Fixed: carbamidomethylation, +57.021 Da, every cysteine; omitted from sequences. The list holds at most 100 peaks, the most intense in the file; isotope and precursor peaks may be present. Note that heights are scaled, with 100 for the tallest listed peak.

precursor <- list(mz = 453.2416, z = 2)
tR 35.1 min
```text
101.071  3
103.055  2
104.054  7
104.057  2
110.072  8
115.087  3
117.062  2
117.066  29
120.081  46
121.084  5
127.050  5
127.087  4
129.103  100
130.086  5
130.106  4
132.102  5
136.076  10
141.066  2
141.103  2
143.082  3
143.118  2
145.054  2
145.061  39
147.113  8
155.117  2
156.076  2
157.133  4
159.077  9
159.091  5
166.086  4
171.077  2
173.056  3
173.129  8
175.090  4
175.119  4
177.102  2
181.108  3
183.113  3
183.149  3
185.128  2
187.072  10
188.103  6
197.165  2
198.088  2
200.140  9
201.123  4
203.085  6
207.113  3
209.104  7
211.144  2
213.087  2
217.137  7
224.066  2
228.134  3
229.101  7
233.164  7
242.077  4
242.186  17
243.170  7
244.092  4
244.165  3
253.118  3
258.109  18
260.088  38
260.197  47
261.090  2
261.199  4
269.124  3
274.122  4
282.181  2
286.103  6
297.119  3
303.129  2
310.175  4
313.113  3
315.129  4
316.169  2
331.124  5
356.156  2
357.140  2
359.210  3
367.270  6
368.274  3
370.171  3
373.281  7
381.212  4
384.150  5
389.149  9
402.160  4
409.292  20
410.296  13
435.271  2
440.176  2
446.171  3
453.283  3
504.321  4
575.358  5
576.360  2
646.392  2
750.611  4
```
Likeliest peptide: SGDAAMIKL
P(correct): 99%
Mods: none; Monoisotopic mass: 904.4688 Da; Precursor error: -0.2 ppm; Explained intensity: 39%; Bond coverage: 7 of 8; Observed mass: 904.469 Da; Order not shown by the fragments: S1-G2
Peak labels: 104.054 -> immonium M, 117.066 -> a2+, 127.050 -> b2-H2O+, 132.102 -> y1+, 145.061 -> b2+, 242.077 -> b3-H2O+, 242.186 -> y2-H2O+, 243.170 -> y2-NH3+, 244.092 -> GDA internal, 258.109 -> DAA internal, 260.088 -> b3+, 260.197 -> y2+, 261.090 -> b3+ iso1, 261.199 -> y2+ iso1, 274.122 -> AAM internal, 303.129 -> a4+, 313.113 -> b4-H2O+, 315.129 -> GDAA internal, 316.169 -> AMI internal, 331.124 -> b4+, 373.281 -> y3+, 381.212 -> y7++, 384.150 -> b5-H2O+, 389.149 -> DAAM internal, 402.160 -> b5+, 504.321 -> y4+, 575.358 -> y5+, 576.360 -> y5+ iso1, 646.392 -> y6+

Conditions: Sample source (organism): Macrostomum lignano. Conditions of this sample: strain: DV1. enzyme=trypsin. Tandem mass spectra were obtained on Q Exactive by means of HCD fragmentation.